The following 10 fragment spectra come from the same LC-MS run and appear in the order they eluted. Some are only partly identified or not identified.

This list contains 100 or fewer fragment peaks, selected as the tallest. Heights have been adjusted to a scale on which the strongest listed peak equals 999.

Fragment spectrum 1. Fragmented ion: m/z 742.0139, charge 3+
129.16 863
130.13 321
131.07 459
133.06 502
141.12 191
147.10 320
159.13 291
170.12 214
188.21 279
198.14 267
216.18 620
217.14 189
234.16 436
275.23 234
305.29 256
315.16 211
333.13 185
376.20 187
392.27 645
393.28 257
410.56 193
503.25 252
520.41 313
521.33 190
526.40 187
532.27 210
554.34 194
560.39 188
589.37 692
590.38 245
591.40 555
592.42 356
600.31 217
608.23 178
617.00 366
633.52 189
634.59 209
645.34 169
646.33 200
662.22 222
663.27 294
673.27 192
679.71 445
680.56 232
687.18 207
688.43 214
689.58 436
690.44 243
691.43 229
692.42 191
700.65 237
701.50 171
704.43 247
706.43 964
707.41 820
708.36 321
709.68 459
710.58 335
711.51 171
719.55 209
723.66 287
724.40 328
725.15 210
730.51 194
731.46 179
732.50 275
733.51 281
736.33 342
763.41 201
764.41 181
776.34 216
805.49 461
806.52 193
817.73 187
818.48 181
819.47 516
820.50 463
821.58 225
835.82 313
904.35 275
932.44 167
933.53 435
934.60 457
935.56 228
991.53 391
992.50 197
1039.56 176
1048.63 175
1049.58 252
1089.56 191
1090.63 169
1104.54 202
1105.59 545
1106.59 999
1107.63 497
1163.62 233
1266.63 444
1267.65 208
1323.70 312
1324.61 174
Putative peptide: GETEHHQIGDKWTDGPC(cam)KK picked at isotope +1
Estimated probability: 98%
Annotation: y1-H2O (129.16); y1 (147.10); imm. W (159.13); y2 (275.23); b7²⁺ (410.56); y4 (532.27); b5 (554.34); y9²⁺ (560.39); y5 (589.37); y5 isotope (590.38); b11²⁺ (617.00); y11²⁺ or y16³⁺ (646.33); b6-H2O (673.27); y6 (704.43); y7 (805.49); y7 isotope (806.52); b7 (819.47); y14²⁺ (835.82); b8 (932.44); y8 (991.53); y8 isotope (992.50); b10 (1104.54)

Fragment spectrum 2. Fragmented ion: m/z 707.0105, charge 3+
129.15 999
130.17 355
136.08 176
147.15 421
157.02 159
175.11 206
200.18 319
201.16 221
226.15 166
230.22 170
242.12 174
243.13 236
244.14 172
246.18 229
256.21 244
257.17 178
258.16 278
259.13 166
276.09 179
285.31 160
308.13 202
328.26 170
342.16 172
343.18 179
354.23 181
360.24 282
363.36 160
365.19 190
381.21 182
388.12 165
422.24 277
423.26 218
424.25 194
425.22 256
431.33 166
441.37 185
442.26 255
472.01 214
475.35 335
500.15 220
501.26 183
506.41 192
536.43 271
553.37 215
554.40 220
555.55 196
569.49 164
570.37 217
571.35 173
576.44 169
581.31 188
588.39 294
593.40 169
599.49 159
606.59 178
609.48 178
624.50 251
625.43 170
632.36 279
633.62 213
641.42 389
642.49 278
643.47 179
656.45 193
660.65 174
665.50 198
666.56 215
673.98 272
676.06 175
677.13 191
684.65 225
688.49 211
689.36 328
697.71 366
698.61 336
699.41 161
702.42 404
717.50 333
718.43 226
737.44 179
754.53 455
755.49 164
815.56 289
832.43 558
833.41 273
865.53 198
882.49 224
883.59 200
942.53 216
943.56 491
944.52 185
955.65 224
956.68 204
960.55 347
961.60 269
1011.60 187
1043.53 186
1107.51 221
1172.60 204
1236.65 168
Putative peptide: AKQNQALQEM(ox)QDELDNVK picked at isotope +1
Estimated probability: 99%
Annotation: y1-H2O (129.15); y1 (147.15); b2 (200.18); y2 (246.18); b3 (328.26); y3 (360.24); b4 (442.26); y4 (475.35); b9²⁺ (506.41); b5-NH3 (553.37); y9²⁺ (554.40); b5 (570.37); y5 (588.39); b6 (641.42); y6 (717.50); b7-NH3 (737.44); b7 (754.53); b7 isotope (755.49); y7 (832.43); y7 isotope (833.41); b8-NH3 (865.53); b8 (882.49); y8-H2O (942.53); y8 (960.55); y8 isotope (961.60); b9 (1011.60); y9 (1107.51); y10 (1236.65)

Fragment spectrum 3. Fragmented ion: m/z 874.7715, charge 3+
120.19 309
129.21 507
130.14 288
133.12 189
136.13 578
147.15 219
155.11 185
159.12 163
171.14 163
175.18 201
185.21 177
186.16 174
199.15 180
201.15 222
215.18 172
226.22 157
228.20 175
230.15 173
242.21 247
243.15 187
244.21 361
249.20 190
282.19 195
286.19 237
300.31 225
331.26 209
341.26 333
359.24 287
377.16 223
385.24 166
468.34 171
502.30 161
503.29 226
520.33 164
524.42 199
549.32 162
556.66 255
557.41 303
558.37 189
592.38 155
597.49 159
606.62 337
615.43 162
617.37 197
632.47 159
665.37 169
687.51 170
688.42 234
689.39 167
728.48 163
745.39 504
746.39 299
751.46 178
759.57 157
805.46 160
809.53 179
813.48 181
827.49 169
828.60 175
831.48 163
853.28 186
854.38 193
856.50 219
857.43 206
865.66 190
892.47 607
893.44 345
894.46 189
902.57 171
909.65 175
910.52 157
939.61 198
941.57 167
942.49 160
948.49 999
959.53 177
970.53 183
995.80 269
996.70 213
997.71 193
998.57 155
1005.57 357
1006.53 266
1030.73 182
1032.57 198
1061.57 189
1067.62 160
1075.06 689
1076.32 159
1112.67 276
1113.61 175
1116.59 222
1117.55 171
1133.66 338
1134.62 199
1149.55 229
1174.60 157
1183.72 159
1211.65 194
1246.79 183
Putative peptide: IGEVKGDGANGNVYIQLFGANGDSPK picked at isotope +2
Estimated probability: 98%
Annotation: imm. F (120.19); y1-H2O (129.21); imm. Y (136.13); y1 (147.15); b2 (171.14); y2-H2O (226.22); y2 (244.21); b3-H2O (282.19); b3 (300.31); y3 (331.26); y5 (503.29); b13²⁺ (606.62); y6 (617.37); y7 (688.42); y8 (745.39); y8 isotope (746.39); b9 (827.49); y9 (892.47); y9 isotope (893.44); b10 (941.57); a11 (970.53); y10 (1005.57); y10 isotope (1006.53); b12 (1112.67); b12 isotope (1113.61); y11-NH3 (1116.59); y11-NH3 isotope (1117.55); y11 (1133.66); y11 isotope (1134.62); b13 (1211.65); y12 (1246.79)

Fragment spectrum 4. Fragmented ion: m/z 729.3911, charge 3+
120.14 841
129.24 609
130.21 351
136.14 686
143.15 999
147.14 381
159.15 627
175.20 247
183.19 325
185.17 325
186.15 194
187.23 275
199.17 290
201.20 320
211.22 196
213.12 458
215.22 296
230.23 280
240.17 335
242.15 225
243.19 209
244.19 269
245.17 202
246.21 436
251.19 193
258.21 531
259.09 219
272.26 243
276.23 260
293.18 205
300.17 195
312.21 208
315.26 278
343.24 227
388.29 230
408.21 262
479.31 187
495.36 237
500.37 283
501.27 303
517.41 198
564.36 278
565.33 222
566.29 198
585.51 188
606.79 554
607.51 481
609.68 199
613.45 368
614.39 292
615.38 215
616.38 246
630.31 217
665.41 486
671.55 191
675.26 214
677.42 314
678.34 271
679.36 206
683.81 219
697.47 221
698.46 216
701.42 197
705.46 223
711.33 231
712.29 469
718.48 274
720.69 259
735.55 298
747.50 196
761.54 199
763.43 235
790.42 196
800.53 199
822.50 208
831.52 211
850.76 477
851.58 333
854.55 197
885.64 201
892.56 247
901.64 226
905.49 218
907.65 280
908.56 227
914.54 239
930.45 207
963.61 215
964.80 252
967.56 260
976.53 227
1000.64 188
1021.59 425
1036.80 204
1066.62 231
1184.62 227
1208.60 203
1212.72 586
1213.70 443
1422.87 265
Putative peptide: (cam)-LSYEDVPIPDVGKEEVLVK
Estimated probability: 60%
Other contenders: LSYE(cam)DVPIPDVGKEEVLVK (5%)
These differ only in where the modification sits.
Annotation (first sequence): imm. Y (136.14); a1 (143.15); y1 (147.14); a2 (230.23); b2-H2O (240.17); y2 (246.21); b2 (258.21); y9²⁺ (501.27); y11²⁺ (606.79); b5 (665.41); y13²⁺ (712.29); y14²⁺ (761.54); b14²⁺ (800.53); y8 (901.64); b16-H2O²⁺ (905.49); b16²⁺ (914.54); y9 (1000.64); y11 (1212.72); y11 isotope (1213.70); y13 (1422.87)

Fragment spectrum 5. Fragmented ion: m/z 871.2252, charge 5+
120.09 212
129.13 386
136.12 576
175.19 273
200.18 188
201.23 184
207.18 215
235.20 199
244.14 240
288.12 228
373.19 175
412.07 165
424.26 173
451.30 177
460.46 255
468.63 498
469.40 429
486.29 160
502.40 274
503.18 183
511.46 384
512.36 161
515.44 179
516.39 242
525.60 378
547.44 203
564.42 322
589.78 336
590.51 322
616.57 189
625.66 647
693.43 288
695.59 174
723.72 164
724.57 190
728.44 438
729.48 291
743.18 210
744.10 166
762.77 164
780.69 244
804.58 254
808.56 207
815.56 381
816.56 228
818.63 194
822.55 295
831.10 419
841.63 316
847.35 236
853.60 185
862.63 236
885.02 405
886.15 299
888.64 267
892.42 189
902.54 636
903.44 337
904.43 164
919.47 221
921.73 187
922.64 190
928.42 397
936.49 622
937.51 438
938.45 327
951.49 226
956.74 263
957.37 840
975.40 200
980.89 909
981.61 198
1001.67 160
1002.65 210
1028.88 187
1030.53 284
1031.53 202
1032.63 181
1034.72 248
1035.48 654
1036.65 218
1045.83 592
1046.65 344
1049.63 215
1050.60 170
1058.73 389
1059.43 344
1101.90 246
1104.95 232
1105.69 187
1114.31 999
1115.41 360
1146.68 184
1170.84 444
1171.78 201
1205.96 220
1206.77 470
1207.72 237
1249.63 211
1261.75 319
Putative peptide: KHQAVEENIEAYASEIQALHSQVDTLGDEDKSSPEVVER picked at isotope +1
Estimated probability: 98%
Annotation: imm. Y (136.12); y1 (175.19); y4 (502.40); b9²⁺ (525.60); b5-NH3 (547.44); b5 (564.42); b10²⁺ (589.78); b11²⁺ (625.66); b6 (693.43); y12²⁺ (695.59); y6 (728.44); y22³⁺ or b7-H2O (804.58); y7 (815.56); y7 isotope (816.56); b7 (822.55); y15²⁺ (831.10); y23³⁺ (847.35); y24³⁺ (885.02); y16²⁺ (888.64); y8 (902.54); y8 isotope (903.44); b8-NH3 (919.47); b8 (936.49); b8 isotope (937.51); y27³⁺ (980.89); y9 (1030.53); y9 isotope (1031.53); y19²⁺ (1045.83); b9 (1049.63); b9 isotope (1050.60); y29³⁺ (1058.73); y20²⁺ (1114.31); y21²⁺ (1170.84); b11 (1249.63)

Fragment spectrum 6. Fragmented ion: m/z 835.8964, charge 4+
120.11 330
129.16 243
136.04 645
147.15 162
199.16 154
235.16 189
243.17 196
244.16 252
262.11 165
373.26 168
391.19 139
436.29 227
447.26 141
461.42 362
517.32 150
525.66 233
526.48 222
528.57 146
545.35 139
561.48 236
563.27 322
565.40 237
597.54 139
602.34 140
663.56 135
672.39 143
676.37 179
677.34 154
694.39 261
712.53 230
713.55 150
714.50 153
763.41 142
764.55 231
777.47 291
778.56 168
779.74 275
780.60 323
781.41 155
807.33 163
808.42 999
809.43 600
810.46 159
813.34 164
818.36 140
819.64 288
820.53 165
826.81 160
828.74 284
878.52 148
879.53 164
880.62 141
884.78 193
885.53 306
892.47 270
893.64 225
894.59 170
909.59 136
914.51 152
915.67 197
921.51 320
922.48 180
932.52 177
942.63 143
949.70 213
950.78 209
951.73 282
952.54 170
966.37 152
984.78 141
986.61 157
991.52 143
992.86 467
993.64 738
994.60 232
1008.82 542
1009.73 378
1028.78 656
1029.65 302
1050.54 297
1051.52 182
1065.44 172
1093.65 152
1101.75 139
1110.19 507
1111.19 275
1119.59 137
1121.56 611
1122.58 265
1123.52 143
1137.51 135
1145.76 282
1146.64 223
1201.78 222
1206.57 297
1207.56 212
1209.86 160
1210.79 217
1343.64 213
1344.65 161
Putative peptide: HQAVEENIEAYASEIQALHSQVDTLGDEDK picked at isotope +1
Estimated probability: 99%
Annotation: y1-H2O (129.16); imm. Y (136.04); y1 (147.15); y2-H2O (244.16); y2 (262.11); y3-H2O (373.26); y3 (391.19); b4 (436.29); b8²⁺ (461.42); b10²⁺ (561.48); y5 (563.27); b5 (565.40); y12²⁺ (672.39); y6 (676.37); b6 (694.39); y7 (777.47); y7 isotope (778.56); b7 (808.42); b7 isotope (809.43); y15²⁺ (828.74); y8 (892.47); b8 (921.51); b8 isotope (922.48); b17²⁺ (942.63); y17²⁺ (949.70); y9 (991.52); y18²⁺ (992.86); y19²⁺ (1028.78); b9 (1050.54); b9 isotope (1051.52); y20²⁺ (1110.19); y10 (1119.59); b10 (1121.56); b10 isotope (1122.58); y21²⁺ (1145.76); y11 (1206.57); y11 isotope (1207.56); y12 (1343.64); y12 isotope (1344.65)

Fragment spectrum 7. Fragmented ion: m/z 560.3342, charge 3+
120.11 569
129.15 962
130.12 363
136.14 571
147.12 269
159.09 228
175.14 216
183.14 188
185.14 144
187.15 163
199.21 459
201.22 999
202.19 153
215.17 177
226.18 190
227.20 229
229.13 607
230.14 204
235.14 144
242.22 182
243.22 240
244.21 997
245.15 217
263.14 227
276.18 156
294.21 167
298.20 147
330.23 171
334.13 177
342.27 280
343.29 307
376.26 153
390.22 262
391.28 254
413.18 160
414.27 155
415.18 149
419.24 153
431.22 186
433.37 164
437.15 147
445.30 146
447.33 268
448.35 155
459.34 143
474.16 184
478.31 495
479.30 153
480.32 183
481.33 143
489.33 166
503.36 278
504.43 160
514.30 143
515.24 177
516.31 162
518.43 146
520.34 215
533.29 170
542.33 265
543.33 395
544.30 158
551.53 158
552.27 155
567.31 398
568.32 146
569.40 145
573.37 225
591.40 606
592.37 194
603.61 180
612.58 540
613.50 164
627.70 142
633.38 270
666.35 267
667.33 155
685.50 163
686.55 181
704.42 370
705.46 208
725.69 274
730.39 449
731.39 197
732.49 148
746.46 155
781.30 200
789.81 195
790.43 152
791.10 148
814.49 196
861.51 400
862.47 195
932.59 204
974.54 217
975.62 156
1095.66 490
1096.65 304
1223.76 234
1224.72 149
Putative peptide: VELIKYDILLSFPK picked at isotope +1
Estimated probability: 99%
Annotation: imm. F (120.11); y1-H2O (129.15); imm. Y (136.14); y1 (147.12); a2 (201.22); y2-H2O (226.18); y2-NH3 (227.20); b2 (229.13); y2 (244.21); b3 (342.27); y3 (391.28); b7²⁺ (431.22); y4 (478.31); y4 isotope (479.30); y5-H2O (573.37); y5 (591.40); y5 isotope (592.37); y10²⁺ (612.58); y6 (704.42); y6 isotope (705.46); y12²⁺ (725.69); b6 (746.46); b7 (861.51); b7 isotope (862.47); y8 (932.59); b8 (974.54); b8 isotope (975.62); y9 (1095.66); y9 isotope (1096.65); y10 (1223.76); y10 isotope (1224.72)

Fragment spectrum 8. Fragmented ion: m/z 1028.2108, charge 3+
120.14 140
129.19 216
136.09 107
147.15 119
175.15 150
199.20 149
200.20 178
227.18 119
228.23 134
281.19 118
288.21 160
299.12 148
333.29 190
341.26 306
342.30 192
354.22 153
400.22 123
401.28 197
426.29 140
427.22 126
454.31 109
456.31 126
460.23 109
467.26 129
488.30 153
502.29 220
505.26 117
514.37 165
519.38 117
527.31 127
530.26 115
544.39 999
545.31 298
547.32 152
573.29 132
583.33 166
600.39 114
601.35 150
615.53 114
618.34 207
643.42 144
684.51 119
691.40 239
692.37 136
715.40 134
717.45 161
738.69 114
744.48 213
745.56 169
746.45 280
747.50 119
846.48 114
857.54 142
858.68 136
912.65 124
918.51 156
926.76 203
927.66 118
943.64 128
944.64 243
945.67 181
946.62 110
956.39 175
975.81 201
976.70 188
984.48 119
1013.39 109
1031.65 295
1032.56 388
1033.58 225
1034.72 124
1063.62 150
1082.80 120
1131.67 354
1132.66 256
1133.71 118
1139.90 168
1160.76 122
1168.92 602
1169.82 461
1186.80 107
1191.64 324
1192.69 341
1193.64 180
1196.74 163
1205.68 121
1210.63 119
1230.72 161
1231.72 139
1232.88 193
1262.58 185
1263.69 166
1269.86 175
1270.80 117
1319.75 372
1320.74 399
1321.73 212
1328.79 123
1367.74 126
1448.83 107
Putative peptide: LGDNFAKPLTDGVILC(cam)HVVNNLFPNSVK picked at isotope +1
Estimated probability: 99%
Annotation: imm. F (120.14); y1-H2O (129.19); y1 (147.15); y2-H2O (228.23); y3 (333.29); b4 (400.22); y5-NH3 (527.31); b5-NH3 (530.26); y5 (544.39); y5 isotope (545.31); b5 (547.32); b6-NH3 (601.35); b12²⁺ (615.53); b6 (618.34); y6 (691.40); y6 isotope (692.37); b7 (746.45); b7 isotope (747.50); y8 (918.51); b17²⁺ (926.76); y18²⁺ (1013.39); y9 (1032.56); y9 isotope (1033.58); y19²⁺ (1063.62); b20²⁺ (1082.80); y10 (1131.67); y10 isotope (1132.66); b21²⁺ (1139.90); y21²⁺ (1168.92); y11 (1230.72); y11 isotope (1231.72); y22²⁺ (1232.88); b23²⁺ (1269.86); b13 (1328.79); y12 (1367.74)

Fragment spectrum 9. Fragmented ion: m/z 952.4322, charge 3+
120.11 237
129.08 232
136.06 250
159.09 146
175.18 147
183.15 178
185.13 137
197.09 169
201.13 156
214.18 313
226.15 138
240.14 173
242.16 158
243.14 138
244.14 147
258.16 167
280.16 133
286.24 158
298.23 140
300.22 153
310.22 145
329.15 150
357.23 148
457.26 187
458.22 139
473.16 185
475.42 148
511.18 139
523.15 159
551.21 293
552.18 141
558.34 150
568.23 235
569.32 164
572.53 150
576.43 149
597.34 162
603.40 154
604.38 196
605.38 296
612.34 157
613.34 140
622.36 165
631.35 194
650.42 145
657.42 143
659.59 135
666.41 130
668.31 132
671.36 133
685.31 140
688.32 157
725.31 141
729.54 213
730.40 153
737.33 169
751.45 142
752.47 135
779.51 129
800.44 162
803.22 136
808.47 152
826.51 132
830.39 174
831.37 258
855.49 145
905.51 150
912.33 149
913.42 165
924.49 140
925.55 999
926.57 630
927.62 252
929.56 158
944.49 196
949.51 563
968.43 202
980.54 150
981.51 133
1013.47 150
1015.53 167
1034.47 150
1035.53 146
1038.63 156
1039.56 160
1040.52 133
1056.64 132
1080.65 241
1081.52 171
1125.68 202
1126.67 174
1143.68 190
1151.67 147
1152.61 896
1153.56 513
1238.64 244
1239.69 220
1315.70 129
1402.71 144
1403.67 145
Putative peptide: VNVDENEETSEAEGISAMPTFFFYK picked at isotope +1
Estimated probability: 99%
Annotation: imm. F (120.11); imm. Y (136.06); b2 (214.18); y2 (310.22); y3 (457.26); y7²⁺ (475.42); y4 (604.38); b12²⁺ (659.59); b6 (671.36); y5 (751.45); b7 (800.44); y7 (949.51); b9-NH3 (1013.47); y8 (1080.65); y8 isotope (1081.52); y9 (1151.67); y10 (1238.64); y10 isotope (1239.69)

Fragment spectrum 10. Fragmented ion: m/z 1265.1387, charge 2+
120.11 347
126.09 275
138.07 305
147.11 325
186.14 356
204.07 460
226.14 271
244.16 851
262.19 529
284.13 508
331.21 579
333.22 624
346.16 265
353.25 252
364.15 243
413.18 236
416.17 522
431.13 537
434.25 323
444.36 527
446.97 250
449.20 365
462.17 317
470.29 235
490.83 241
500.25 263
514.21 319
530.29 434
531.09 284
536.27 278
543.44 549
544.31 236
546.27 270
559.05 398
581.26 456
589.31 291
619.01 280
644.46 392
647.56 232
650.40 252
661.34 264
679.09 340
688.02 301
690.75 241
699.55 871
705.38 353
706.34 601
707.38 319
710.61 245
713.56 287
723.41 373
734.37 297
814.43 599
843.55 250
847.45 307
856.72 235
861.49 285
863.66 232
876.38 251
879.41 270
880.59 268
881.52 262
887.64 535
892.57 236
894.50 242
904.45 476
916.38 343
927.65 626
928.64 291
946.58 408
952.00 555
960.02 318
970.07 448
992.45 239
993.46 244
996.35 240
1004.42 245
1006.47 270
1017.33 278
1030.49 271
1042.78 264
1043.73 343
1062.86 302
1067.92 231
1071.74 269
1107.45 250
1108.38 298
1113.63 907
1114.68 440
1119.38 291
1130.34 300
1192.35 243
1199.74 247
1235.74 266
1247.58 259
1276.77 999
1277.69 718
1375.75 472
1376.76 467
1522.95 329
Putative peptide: FGGVTFNPGEFVYADIDGVIVSPK picked at isotope +1
Estimated probability: 99%
Annotation: y1 (147.11); y2-H2O (226.14); y2 or b3-H2O (244.16); b3 (262.19); y3 (331.21); a4 (333.22); a5 (434.25); b5-H2O (444.36); b5 (462.17); y5 (543.44); y5 isotope (544.31); y7 (699.55); b7-H2O (705.38); b7-NH3 (706.34); b7-NH3 isotope (707.38); b7 (723.41); y8 (814.43); y9 (927.65); y9 isotope (928.64); b10 (1006.47); y11 (1113.63); y11 isotope (1114.68); y12 (1276.77); y12 isotope (1277.69); y13 (1375.75); y13 isotope (1376.76); y14 (1522.95)

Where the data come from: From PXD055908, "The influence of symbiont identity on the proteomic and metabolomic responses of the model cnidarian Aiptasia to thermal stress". The sample was obtained from Exaiptasia diaphana. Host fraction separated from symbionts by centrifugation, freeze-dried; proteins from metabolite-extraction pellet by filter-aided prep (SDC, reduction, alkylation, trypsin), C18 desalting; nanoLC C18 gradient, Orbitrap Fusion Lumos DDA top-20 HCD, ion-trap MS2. Conditions of this sample: material: host tissue fraction (symbionts removed). Enzyme: trypsin. The mass spectrometer used was Orbitrap Fusion Lumos, with HCD as the fragmentation method. Fragments were measured at unit resolution, so match them within 0.5 m/z.